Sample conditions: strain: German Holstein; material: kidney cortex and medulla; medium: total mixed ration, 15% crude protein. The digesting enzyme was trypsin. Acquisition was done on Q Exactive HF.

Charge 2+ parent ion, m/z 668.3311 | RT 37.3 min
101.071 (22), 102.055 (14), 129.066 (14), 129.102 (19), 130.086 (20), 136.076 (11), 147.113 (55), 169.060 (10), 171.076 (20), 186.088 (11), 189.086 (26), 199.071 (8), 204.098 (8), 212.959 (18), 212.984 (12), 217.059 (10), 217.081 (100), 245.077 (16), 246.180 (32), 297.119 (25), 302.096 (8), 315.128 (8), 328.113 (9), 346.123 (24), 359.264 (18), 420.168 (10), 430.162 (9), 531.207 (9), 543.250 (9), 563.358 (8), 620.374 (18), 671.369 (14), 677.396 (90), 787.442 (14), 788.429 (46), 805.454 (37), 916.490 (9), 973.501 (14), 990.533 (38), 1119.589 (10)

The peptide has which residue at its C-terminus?
K (lysine).

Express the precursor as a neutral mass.
The neutral mass is 1334.648 Da, from (m/z − 1.00728) × 2.

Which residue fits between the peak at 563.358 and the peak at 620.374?
Measured gap 57.016 versus residue mass 57.021: a match to glycine (G).

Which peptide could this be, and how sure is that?
TDEGQQGGGFLVK, probability 99%

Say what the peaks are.
217.081 = b2, 677.396 = y7, 147.113 = y1, 788.429 = y8-NH3, 990.533 = y10, 805.454 = y8, 246.180 = y2, 189.086 = a2, 297.119 = internal EGQ-H2O, 346.123 = b3, 101.071 = Imm-Q, 130.086 = y1-NH3, 129.102 = y1-H2O, 359.264 = y3, 620.374 = y6, 245.077 = internal DE, 973.501 = y10-NH3, 102.055 = Imm-E, 186.088 = internal GQ, 916.490 = y9-NH3, 531.207 = b5, 328.113 = b3-H2O, 199.071 = b2-H2O, 302.096 = internal DEG, 563.358 = y5, 315.128 = internal EGQ

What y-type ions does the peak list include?
y1, y2, y3, y5, y6, y7, y8 and y10.

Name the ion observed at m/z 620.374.
m/z 620.374 is identified as y6, representing the last 6 residues (GGFLVK), charge 1+.

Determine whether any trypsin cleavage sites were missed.
No missed cleavages.

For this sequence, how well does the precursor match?
The m/z calculates to 668.3306, so the error is +0.8 ppm.